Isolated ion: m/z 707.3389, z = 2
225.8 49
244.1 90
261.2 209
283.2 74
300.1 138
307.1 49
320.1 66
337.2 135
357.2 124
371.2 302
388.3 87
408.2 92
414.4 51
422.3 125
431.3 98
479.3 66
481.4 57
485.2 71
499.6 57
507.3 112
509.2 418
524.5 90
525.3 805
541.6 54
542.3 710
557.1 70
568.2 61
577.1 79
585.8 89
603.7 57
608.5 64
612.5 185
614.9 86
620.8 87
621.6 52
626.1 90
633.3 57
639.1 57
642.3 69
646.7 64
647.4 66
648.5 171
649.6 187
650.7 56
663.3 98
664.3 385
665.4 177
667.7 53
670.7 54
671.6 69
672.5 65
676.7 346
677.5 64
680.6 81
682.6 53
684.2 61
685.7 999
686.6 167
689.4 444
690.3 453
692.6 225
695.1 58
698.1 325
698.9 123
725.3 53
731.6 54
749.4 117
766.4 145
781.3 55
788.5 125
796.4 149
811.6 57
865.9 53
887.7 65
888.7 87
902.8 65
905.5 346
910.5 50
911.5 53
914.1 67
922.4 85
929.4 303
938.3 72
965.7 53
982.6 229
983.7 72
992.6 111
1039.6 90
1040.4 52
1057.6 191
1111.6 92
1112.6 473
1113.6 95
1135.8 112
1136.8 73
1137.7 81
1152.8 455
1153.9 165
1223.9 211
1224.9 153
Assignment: [+43.0058]-SIIQYTGVSDC[+57.0215]K (good)
PTMs: carbamylation on the N-terminus and carbamidomethylation on C11
Elemental formula: C59H96N16O22S
Share of listed intensity explained: 21%
Backbone bonds with an ion: 9 of 11
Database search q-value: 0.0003
Protein match: Aspartyl/glutamyl-tRNA(Asn/Gln) amidotransferase subunit B (gatB, O30509)
Position in protein: 173-184
Protein's organism: Bacillus subtilis
Order not shown by the fragments: S1-I2, C11-K12
What each peak is: 244.1 [b2] | 307.1 [y2] | 357.2 [b3] | 422.3 [y3] | 485.2 [b4] | 509.2 [y4] | 585.8 [y10^2] | 608.5 [y5] | 647.4 [y6-H2O] | 648.5 [b5] | 698.1 [precursor-H2O^2] | 731.6 [b6-H2O] | 749.4 [b6] | 766.4 [y7] | 788.5 [b7-H2O] | 905.5 [b8] | 911.5 [y8-H2O] | 929.4 [y8] | 992.6 [b9] | 1039.6 [y9-H2O] | 1057.6 [y9]

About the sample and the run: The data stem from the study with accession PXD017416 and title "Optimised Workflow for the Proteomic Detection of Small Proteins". Taxonomy: Bacillus subtilis subsp. subtilis str. 168. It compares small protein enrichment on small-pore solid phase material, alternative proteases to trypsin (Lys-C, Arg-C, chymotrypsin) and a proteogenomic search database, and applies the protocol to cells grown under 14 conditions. Sample details: strain: 168 trp+; material: cells; extract: Lys-C digest; method: LTQ Orbitrap Elite, CID. Cleaved with trypsin. The experiment used CID for fragmentation. The fragment scans are low resolution (about ±0.5 m/z).